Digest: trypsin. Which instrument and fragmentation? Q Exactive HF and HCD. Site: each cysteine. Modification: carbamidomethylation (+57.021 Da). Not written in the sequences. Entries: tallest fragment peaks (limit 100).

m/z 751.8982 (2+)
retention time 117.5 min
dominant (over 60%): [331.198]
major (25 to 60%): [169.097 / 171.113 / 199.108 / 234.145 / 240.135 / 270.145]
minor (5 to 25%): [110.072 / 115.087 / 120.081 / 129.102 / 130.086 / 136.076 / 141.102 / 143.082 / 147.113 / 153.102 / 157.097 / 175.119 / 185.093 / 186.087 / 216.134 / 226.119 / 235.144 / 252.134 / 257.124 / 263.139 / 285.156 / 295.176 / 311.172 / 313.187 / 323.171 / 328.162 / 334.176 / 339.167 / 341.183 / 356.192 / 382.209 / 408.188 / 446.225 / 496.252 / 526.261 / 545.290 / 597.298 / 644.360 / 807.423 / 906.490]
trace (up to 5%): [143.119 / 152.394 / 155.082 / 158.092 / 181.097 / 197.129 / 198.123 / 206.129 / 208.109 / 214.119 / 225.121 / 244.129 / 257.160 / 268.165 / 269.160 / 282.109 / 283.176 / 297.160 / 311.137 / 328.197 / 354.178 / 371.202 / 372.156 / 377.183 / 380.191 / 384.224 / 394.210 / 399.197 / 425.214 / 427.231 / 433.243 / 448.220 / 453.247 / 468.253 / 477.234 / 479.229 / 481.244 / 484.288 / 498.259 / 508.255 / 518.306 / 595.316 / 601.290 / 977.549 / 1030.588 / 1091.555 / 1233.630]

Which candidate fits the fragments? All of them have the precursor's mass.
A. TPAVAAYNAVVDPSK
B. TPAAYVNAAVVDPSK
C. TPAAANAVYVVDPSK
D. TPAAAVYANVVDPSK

Option C, TPAAANAVYVVDPSK. Count of matched b and y ions: 9 for A, 10 for B, 13 for C and 11 for D.

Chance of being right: 99%
Annotated peaks: {"115.087": "int AA-CO", "129.102": "y(1)-H2O", "130.086": "y(1)-NH3", "136.076": "imm(Y)", "141.102": "int PA-CO", "143.082": "int AA", "147.113": "y(1)", "157.097": "int PS-CO", "158.092": "int AN-CO", "169.097": "int PA", "171.113": "a(2)", "181.097": "b(2)-H2O", "185.093": "int PS", "186.087": "int AN", "199.108": "b(2)", "214.119": "int AAA", "216.134": "y(2)-H2O", "234.145": "y(2)", "235.144": "int VY-CO", "240.135": "int PAA", "252.134": "b(3)-H2O", "257.124": "int AAN", "263.139": "int VY", "270.145": "b(3)", "285.156": "int NAV", "311.172": "int PAAA", "313.187": "y(3)-H2O", "323.171": "b(4)-H2O", "328.162": "int AAAN", "331.198": "y(3)", "334.176": "int AVY", "341.183": "b(4)", "356.192": "int ANAV", "394.210": "b(5)-H2O", "425.214": "int PAAAN", "433.243": "int AVYV", "446.225": "y(4)", "448.220": "int NAVY", "477.234": "int YVVD", "496.252": "int PAAANA", "508.255": "b(6)-H2O", "526.261": "b(6)", "545.290": "y(5)", "597.298": "b(7)", "644.360": "y(6)", "807.423": "y(7)", "906.490": "y(8)"}